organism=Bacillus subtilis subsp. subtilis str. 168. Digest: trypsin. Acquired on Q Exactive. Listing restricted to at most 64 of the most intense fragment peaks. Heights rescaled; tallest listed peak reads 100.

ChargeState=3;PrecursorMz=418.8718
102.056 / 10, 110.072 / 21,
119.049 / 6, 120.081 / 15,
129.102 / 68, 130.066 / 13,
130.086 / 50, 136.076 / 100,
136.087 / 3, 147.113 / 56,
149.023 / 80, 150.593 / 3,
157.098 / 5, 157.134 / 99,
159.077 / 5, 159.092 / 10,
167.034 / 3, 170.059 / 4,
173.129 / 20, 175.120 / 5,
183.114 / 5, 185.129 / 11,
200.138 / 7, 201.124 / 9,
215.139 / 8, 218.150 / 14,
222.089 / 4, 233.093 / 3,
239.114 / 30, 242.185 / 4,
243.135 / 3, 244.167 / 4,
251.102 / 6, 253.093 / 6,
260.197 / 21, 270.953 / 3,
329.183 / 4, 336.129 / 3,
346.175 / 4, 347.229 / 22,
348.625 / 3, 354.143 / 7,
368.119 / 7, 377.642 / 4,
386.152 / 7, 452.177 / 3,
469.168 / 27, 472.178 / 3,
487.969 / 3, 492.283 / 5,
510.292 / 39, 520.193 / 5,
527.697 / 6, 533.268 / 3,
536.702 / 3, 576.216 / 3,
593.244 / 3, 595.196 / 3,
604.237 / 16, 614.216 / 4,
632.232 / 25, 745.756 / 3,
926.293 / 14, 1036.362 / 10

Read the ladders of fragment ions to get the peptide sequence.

The neutral mass is 1253.594 Da for the 3+ precursor at m/z 418.8718.

y series, read from the C-terminus, beginning at water plus a proton (19.018):
y1 147.113: +128.095 = K
y2 260.197: +113.084 = L/I
y3 347.229: +87.032 = S
y4 510.292: +163.063 = Y
Delta mass, final y ion to intact peptide (MH+): 744.31 = an unresolved gap

b ladder, read from the N-terminal end, beginning with a proton (1.007):
b2 239.114: +238.107 = a gap that could be H + T
b3 354.143: +115.029 = D
b4 469.168: +115.025 = D
b5 632.232: +163.064 = Y

The complement of y 510.292 lies 113.08 from b 632.232: L/I

These singly charged ions give only part of the sequence: [238.107 Da]DDYLYSLK. L stands for leucine or isoleucine, which have the same mass.

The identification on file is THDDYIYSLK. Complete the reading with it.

238.107: TH, 238.107 by calculation
The peptide's calculated mass is 1253.593 Da.

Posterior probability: 99%
Assigned peaks: 110.072 -> imm. H, 129.102 -> y1-18, 130.086 -> y1-17, 136.076 -> imm. Y, 147.113 -> y1, 173.129 -> internal SL-28, 183.114 -> internal SL-18, 201.124 -> internal SL, 233.093 -> internal YS-18, 239.114 -> b2, 242.185 -> y2-18, 251.102 -> internal YS, 253.093 -> internal HD, 260.197 -> y2, 336.129 -> b3-18, 347.229 -> y3, 354.143 -> b3, 368.119 -> internal HDD, 469.168 -> b4, 492.283 -> y4-18, 510.292 -> y4, 604.237 -> a5, 614.216 -> b5-18, 632.232 -> b5